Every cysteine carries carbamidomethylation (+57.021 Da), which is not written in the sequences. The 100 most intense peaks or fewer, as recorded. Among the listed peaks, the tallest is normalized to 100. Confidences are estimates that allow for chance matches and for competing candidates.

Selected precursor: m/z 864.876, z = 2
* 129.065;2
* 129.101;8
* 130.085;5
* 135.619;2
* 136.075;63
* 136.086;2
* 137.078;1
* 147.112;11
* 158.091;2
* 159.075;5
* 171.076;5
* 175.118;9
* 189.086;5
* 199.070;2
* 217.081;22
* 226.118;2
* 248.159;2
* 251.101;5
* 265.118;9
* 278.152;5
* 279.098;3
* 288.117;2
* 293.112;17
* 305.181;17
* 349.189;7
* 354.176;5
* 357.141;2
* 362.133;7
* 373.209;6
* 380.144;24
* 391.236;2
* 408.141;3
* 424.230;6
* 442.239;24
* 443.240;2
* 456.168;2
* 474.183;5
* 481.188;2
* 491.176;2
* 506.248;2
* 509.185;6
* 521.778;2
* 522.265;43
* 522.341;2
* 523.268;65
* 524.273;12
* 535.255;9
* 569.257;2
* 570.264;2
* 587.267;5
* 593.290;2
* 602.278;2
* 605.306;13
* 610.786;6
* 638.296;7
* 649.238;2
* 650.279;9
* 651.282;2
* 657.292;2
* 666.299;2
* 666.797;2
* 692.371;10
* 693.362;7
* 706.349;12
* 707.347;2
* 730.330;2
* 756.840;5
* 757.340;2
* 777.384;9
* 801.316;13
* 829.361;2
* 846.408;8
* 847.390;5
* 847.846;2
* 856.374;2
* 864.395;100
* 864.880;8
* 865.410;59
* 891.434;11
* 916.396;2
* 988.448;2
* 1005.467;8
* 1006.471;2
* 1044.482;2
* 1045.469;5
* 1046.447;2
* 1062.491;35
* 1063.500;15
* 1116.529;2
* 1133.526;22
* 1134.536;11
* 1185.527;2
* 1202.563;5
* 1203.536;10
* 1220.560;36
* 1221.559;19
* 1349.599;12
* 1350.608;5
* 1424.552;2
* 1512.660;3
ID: TDYESAGNNATYHGTK, confident, 99%
Elemental formula: C72H105N21O29; Bonds covered: 14 of 15; Protein match: Catenin delta-2 (Ctnnd2, O35927); Location: 1110-1125; Taxon: Mus musculus; Precursor neutral mass: 1727.737 Da
Assigned peaks: 129.065 = AG internal, 129.101 = y1-H2O, 130.085 = y1-NH3, 136.075 = immonium Y, 137.078 = immonium Y+i, 147.112 = y1, 159.075 = SA internal, 189.086 = a2, 199.070 = b2-H2O, 217.081 = b2, 248.159 = y2, 251.101 = DY-CO internal, 265.118 = TY internal, 279.098 = DY internal, 288.117 = ESA internal, 293.112 = YE internal, 305.181 = y3, 362.133 = b3-H2O, 380.144 = b3, 408.141 = DYE internal, 424.230 = y4-H2O, 442.239 = y4, 443.240 = y4+i, 481.188 = a4, 491.176 = b4-H2O, 509.185 = b4, 605.306 = y5, 610.786 = y12²⁺, 649.238 = b6-H2O, 666.299 = y13-H2O²⁺, 666.797 = y13-H2O²⁺+i, 706.349 = y6, 707.347 = y6+i, 756.840 = y14²⁺, 757.340 = y14²⁺+i, 777.384 = y7, 891.434 = y8, 988.448 = y9-NH3, 1005.467 = y9, 1006.471 = y9+i, 1044.482 = y10-H2O, 1045.469 = y10-NH3, 1062.491 = y10, 1063.500 = y10+i, 1133.526 = y11, 1134.536 = y11+i, 1203.536 = y12-NH3, 1220.560 = y12, 1221.559 = y12+i, 1349.599 = y13, 1350.608 = y13+i, 1424.552 = b13, 1512.660 = y14

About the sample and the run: Organism(s): Mus musculus. Recorded for this sample: genotype: wild type. Proteins were digested with trypsin. Spectra were acquired by HCD fragmentation; the instrument was Q Exactive Plus.